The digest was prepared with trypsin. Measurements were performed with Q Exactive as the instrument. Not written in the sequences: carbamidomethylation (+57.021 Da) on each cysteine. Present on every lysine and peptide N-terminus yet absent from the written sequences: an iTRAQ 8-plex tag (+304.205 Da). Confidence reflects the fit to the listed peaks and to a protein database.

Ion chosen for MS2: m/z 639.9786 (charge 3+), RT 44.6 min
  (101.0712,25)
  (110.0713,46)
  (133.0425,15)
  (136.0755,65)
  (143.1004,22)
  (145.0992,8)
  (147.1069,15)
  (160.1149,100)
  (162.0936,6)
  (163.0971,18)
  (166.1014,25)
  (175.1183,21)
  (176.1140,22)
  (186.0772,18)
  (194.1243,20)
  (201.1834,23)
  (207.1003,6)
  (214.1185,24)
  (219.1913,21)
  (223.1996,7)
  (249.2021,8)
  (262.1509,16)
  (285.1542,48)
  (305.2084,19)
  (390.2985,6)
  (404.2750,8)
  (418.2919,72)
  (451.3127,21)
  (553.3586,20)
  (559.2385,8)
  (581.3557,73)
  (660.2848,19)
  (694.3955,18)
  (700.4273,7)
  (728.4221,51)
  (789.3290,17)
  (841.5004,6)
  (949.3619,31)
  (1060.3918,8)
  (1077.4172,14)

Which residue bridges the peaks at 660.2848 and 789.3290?
The interval measures 129.0442 and matches glutamate (E), residue mass 129.0426.

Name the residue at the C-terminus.
Arginine, R.

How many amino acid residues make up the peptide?
The peptide has 12 residues.

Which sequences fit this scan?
{"LYFLQCETCHSR": 0.99}

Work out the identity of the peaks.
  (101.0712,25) imm Q
  (110.0713,46) imm H
  (133.0425,15) imm C(cam)
  (136.0755,65) imm Y
  (143.1004,22) ?
  (145.0992,8) ?
  (147.1069,15) ?
  (160.1149,100) ?
  (162.0936,6) ?
  (163.0971,18) ?
  (166.1014,25) ?
  (175.1183,21) y1
  (176.1140,22) ?
  (186.0772,18) ?
  (194.1243,20) ?
  (201.1834,23) ?
  (207.1003,6) ?
  (214.1185,24) ?
  (219.1913,21) ?
  (223.1996,7) ?
  (249.2021,8) ?
  (262.1509,16) y2
  (285.1542,48) ?
  (305.2084,19) ?
  (390.2985,6) a1
  (404.2750,8) ?
  (418.2919,72) b1
  (451.3127,21) ?
  (553.3586,20) a2
  (559.2385,8) y4
  (581.3557,73) b2
  (660.2848,19) y5
  (694.3955,18) ?
  (700.4273,7) a3
  (728.4221,51) b3
  (789.3290,17) y6
  (841.5004,6) b4
  (949.3619,31) y7
  (1060.3918,8) y8-NH3
  (1077.4172,14) y8

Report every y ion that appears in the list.
y1, y2, y4, y5, y6, y7 and y8.

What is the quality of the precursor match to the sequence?
The theoretical m/z is 639.9799, which gives an error of -2.1 ppm.

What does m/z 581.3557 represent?
Peak m/z 581.3557 -> b2: the first 2 residues (LY), charge 1+.

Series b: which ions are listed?
b1, b2, b3 and b4.